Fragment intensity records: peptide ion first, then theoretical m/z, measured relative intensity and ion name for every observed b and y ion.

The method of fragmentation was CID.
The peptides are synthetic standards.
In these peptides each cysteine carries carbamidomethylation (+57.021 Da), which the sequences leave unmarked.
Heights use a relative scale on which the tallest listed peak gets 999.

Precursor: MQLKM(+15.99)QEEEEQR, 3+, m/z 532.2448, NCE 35
(260.106 130) <b_2>
(303.178 50) <y_2>
(373.190 40) <b_3>
(388.693 10) <b_6^2>
(432.220 40) <y_3>
(453.215 40) <b_7^2>
(517.736 60) <b_8^2>
(547.725 10) <y_8^2>
(561.263 90) <y_4>
(582.257 30) <b_9^2>
(611.772 200) <y_9^2>
(646.779 40) <b_10^2>
(668.314 999) <y_10^2>
(690.305 110) <y_5>
(732.343 220) <y_11^2>
(776.379 10) <b_6>
(819.348 20) <y_6>

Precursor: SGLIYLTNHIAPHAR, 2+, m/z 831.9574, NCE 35
(258.145 65) <b_3>
(371.229 87) <b_4>
(383.215 43) <y_3>
(458.249 22) <y_8^2>
(480.268 999) <y_4>
(500.267 43) <b_9^2>
(508.773 43) <y_9^2>
(534.292 152) <b_5>
(551.305 912) <y_5>
(556.809 22) <b_10^2>
(565.315 87) <y_10^2>
(647.376 434) <b_6>
(664.389 586) <y_6>
(703.389 261) <y_12^2>
(709.383 43) <b_13^2>
(744.902 174) <b_14^2>
(748.424 87) <b_7>
(759.931 87) <y_13^2>
(788.441 239) <y_14^2>
(801.448 565) <y_7>
(862.467 87) <b_8>
(915.491 326) <y_8>
(999.526 413) <b_9>
(1016.538 739) <y_9>
(1112.610 695) <b_10>
(1129.623 348) <y_10>
(1183.647 977) <b_11>
(1292.686 369) <y_11>
(1417.759 43) <b_13>
(1488.796 87) <b_14>

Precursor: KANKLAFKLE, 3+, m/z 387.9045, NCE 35
(148.060 70) <y_1>
(157.595 40) <b_3^2>
(195.123 10) <y_3^2>
(261.145 260) <y_2>
(278.184 120) <b_5^2>
(304.176 60) <y_5^2>
(314.182 100) <b_3>
(360.718 150) <y_6^2>
(387.237 10) <b_7^2>
(389.239 70) <y_3>
(442.277 250) <b_4>
(451.285 30) <b_8^2>
(481.787 120) <y_8^2>
(507.827 90) <b_9^2>
(517.306 999) <y_9^2>
(536.308 400) <y_4>
(555.361 20) <b_5>
(607.345 539) <y_5>
(720.429 80) <y_6>
(773.467 20) <b_7>

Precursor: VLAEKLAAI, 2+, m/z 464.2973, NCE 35
(203.139 50) <y_2>
(213.160 340) <b_2>
(284.197 40) <b_3>
(358.221 20) <y_7^2>
(398.750 40) <b_8^2>
(413.239 30) <b_4>
(414.763 30) <y_8^2>
(515.355 40) <y_5>
(644.398 100) <y_6>
(654.419 20) <b_6>
(715.435 999) <y_7>
(725.456 90) <b_7>
(796.493 180) <b_8>
(828.519 40) <y_8>

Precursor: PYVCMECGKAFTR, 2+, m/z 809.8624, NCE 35
(261.123 210) <b_2>
(276.167 50) <y_2>
(360.192 140) <b_3>
(420.213 10) <y_7^2>
(423.235 180) <y_3>
(484.735 30) <y_8^2>
(494.272 380) <y_4>
(520.222 140) <b_4>
(550.255 40) <y_9^2>
(563.230 20) <b_9^2>
(622.367 90) <y_5>
(630.270 330) <y_10^2>
(651.263 90) <b_5>
(672.283 20) <b_11^2>
(679.389 999) <y_6>
(722.807 20) <b_12^2>
(761.336 470) <y_12^2>
(780.305 220) <b_6>
(839.419 549) <y_7>
(940.336 80) <b_7>
(968.462 549) <y_8>
(997.358 20) <b_8>
(1099.502 460) <y_9>
(1125.453 190) <b_9>
(1196.490 130) <b_10>
(1259.533 719) <y_10>
(1343.558 80) <b_11>
(1358.601 250) <y_11>
(1444.606 60) <b_12>
(1521.665 20) <y_12>

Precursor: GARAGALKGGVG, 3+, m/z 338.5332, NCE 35
(129.066 30) <b_2>
(207.116 20) <b_5^2>
(242.635 100) <b_6^2>
(265.668 90) <y_6^2>
(285.167 120) <b_3>
(289.151 20) <y_4>
(299.177 80) <b_7^2>
(301.187 20) <y_7^2>
(329.698 30) <y_8^2>
(356.204 30) <b_4>
(363.224 30) <b_8^2>
(413.226 30) <b_5>
(417.246 110) <y_5>
(420.246 50) <b_10^2>
(443.267 40) <y_10^2>
(469.780 999) <b_11^2>
(484.263 70) <b_6>
(530.330 70) <y_6>
(597.347 80) <b_7>

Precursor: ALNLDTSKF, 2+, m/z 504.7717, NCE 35
(166.086 350) <y_1>
(185.128 190) <b_2>
(294.181 80) <y_2>
(299.171 230) <b_3>
(381.213 80) <y_3>
(412.255 330) <b_4>
(422.232 240) <b_8^2>
(469.253 40) <y_8^2>
(482.261 270) <y_4>
(527.282 170) <b_5>
(597.288 480) <y_5>
(628.330 100) <b_6>
(710.372 260) <y_6>
(715.362 180) <b_7>
(824.415 799) <y_7>
(843.457 999) <b_8>